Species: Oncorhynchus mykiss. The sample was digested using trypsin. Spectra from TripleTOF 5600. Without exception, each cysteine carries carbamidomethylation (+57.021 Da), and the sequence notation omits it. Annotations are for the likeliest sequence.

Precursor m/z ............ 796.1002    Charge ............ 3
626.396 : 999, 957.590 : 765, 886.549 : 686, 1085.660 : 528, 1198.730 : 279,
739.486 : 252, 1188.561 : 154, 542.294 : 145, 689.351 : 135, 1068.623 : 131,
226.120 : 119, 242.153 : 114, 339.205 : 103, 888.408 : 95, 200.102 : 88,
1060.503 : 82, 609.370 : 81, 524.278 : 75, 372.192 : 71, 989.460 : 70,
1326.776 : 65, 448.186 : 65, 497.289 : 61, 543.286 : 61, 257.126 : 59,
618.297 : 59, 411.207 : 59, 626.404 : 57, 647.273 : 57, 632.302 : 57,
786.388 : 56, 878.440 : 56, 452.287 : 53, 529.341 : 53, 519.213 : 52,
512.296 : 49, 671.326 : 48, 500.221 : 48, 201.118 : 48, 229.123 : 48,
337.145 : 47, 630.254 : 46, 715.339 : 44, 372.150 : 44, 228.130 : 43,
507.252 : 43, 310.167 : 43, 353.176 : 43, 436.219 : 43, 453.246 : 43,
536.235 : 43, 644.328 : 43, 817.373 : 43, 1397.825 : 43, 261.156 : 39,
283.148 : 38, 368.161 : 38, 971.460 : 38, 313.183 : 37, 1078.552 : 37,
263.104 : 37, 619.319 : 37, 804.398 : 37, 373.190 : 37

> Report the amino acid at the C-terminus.
R, arginine.

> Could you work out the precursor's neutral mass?
2385.279 Da, from (m/z − 1.00728) × 3.

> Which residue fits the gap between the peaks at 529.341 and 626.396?
The peaks are 97.055 apart, matching proline (P) with residue mass 97.053.

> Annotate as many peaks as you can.
200.10 -> int AQ; 226.12 -> b3-H2O; 257.13 -> int AQG; 263.10 -> int FD; 339.21 -> int LPQ; 372.15 -> int DGQA; 372.19 -> b4; 411.21 -> b5-H2O; 452.29 -> int LPQI; 524.28 -> b6-H2O; 529.34 -> y4; 542.29 -> b6; 609.37 -> y5-NH3; 626.40 -> y5; 689.35 -> b7; 739.49 -> y6; 786.39 -> b8-H2O; 804.40 -> b8; 886.55 -> y7; 957.59 -> y8; 971.46 -> b10-H2O; 989.46 -> b10; 1060.50 -> b11; 1068.62 -> y9-NH3; 1085.66 -> y9; 1188.56 -> b12; 1198.73 -> y10; 1326.78 -> y11; 1397.83 -> y12

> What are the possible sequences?
ATAQGLFDGQAQLQAFLPQIIR
Confidence: almost certain

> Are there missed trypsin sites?
Zero.

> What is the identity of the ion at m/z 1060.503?
The peak at m/z 1060.503 is assigned to b11, which represents the first 11 residues (ATAQGLFDGQA), charge 1+.